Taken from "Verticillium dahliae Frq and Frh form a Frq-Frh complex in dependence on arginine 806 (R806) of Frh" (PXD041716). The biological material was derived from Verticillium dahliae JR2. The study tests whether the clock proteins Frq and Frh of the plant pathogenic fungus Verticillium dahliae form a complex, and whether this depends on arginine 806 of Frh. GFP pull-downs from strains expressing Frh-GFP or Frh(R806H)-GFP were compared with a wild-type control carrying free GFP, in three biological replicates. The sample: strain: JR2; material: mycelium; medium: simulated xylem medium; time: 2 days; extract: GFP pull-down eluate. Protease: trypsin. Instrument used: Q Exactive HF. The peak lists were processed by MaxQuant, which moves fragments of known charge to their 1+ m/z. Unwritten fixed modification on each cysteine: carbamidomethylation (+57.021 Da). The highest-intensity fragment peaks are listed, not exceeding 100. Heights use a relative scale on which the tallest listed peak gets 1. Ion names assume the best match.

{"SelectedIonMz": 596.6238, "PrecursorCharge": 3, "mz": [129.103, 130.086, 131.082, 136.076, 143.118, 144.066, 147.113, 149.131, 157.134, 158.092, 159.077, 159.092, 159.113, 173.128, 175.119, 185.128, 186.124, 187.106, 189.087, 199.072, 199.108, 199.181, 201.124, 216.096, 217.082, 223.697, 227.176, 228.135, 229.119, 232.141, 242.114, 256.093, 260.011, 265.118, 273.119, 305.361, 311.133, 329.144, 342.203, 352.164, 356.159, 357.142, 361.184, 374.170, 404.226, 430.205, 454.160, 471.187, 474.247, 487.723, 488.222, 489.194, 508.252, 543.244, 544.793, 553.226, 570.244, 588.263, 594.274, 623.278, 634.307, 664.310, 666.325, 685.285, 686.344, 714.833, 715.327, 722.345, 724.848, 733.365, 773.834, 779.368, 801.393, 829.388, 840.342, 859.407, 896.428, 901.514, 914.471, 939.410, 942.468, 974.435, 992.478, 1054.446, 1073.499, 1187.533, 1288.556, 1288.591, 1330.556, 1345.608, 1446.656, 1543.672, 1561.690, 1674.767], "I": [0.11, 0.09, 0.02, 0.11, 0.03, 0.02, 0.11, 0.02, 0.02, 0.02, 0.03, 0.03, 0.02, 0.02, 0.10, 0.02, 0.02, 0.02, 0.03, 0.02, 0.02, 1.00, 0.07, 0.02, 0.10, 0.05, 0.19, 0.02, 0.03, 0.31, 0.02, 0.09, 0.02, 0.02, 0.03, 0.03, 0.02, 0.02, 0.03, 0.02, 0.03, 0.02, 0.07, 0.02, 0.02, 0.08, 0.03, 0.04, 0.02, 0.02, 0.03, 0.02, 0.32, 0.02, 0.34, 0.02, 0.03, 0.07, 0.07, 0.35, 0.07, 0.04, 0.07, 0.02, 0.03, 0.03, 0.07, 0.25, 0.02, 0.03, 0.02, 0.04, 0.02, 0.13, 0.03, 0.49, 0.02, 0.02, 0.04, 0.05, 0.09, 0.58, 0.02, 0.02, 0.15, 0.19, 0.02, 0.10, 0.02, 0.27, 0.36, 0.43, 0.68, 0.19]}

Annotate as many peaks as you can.
175.119 is y1 +R, 232.141 is y2 +G, 361.184 is y3 +E, 508.252 is y4 +F, 623.278 is y5 +D, 722.345 is y6 +V, 859.407 is y7 +H, 430.205 is y7(2+), 974.435 is y8 +D, 487.723 is y8(2+), 1073.499 is y9 +V, 1187.533 is y10 +N, 594.274 is y10(2+), 1288.591 is y11 +T, 1345.608 is y12 +G, 1446.656 is y13 +T, 1561.690 is y14 +D, 1674.767 is y15 +I, 227.176 is b2 +II, 342.203 is b3 +D, 158.092 is y1-17, 664.310 is y12-18(2+), 714.833 is y13-18(2+), 715.327 is y13-17(2+), 1543.672 is y14-18, 199.181 is a2, 131.082 is TG-28 internal, 159.077 is TG internal, 189.087 is DT-28 internal, 199.072 is DT-18 internal, 201.124 is ID-28 internal, 216.096 is TN internal, 217.082 is DT internal, 229.119 is ID internal, 273.119 is GTN internal, 329.144 is NVD internal, 352.164 is VDH internal, 374.170 is TGTN internal, 488.222 is y8(2+) M+1

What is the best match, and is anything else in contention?
IIDTGTNVDHVDFEGR
Match confidence: 99%

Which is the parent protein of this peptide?
Cerevisin (BJF96_g5295, L7W2D0), residues 193 to 208.

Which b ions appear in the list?
b2 and b3.